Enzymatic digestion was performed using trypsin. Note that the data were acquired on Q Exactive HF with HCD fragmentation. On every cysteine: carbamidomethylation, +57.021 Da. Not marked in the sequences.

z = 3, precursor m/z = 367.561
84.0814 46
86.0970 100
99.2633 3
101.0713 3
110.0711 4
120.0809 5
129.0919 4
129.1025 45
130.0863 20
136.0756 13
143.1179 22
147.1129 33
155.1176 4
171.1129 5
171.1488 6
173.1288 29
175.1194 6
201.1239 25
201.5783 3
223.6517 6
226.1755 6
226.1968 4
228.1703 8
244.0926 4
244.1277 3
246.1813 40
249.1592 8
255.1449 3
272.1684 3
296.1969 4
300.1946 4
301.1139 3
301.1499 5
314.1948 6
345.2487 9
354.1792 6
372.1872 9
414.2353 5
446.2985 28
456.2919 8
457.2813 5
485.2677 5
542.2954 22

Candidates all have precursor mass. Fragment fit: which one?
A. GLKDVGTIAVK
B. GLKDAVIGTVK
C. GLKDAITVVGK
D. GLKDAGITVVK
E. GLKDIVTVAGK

D, namely GLKDAGITVVK.

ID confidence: 99%
Marked peaks: [(147.1129, "y1"), (246.1813, "y2"), (345.2487, "y3"), (173.1288, "y3^2+"), (446.2985, "y4"), (223.6517, "y4^2+"), (171.1129, "b2"), (414.2353, "b4"), (485.2677, "b5"), (542.2954, "b6"), (129.1025, "y1-18"), (130.0863, "y1-17"), (228.1703, "y2-18"), (300.1946, "y6-17^2+"), (143.1179, "a2"), (201.1239, "int. TV"), (244.0926, "int. DAG"), (244.1277, "int. KD"), (372.1872, "int. KDAG"), (84.0814, "imm. K-17"), (86.0970, "imm. L/I")]